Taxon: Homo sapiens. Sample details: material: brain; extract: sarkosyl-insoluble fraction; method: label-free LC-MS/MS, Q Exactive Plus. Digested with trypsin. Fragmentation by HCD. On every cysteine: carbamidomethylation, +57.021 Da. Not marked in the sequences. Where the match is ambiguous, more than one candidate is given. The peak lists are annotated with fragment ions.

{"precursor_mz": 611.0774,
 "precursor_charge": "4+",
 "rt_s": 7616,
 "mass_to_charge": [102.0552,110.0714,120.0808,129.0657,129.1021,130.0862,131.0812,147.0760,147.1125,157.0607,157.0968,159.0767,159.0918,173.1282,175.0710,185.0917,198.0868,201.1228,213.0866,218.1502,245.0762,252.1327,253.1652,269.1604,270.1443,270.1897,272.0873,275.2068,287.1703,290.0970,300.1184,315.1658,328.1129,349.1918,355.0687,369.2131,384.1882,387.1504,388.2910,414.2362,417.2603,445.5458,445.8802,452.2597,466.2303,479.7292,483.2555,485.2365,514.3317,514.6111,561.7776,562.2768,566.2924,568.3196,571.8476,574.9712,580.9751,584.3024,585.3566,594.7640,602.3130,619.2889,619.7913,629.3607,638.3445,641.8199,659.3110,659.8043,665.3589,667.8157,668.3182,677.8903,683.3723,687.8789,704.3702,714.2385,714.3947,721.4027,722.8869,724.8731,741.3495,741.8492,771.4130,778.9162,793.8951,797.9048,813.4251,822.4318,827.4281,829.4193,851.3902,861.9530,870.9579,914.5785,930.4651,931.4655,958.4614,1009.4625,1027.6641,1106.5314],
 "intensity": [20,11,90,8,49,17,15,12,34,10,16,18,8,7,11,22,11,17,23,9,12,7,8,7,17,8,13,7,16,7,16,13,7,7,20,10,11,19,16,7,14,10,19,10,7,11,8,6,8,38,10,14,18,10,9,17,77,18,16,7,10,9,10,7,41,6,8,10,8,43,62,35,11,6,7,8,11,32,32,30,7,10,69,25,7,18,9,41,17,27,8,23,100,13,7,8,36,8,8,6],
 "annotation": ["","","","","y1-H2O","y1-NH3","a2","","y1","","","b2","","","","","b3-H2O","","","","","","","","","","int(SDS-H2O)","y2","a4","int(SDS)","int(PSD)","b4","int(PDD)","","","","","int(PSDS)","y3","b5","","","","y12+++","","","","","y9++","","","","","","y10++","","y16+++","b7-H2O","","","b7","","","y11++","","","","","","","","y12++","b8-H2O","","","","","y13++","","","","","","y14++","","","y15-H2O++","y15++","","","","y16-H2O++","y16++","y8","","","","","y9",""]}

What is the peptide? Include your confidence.
GTGVVTSVPSDSPDDIAALRDLKK
P(correct): 0.99
Likely co-fragmented peptide: LRFPAEDEFPDLSAHNNHMAK, 4+, precursor 610.54. Ions: y2 218.1502, b2 270.1897, y3 349.1918, b3 417.2603, b6 714.3947, b7 829.4193, y7 851.3902, b8 958.4614, y9 1009.4625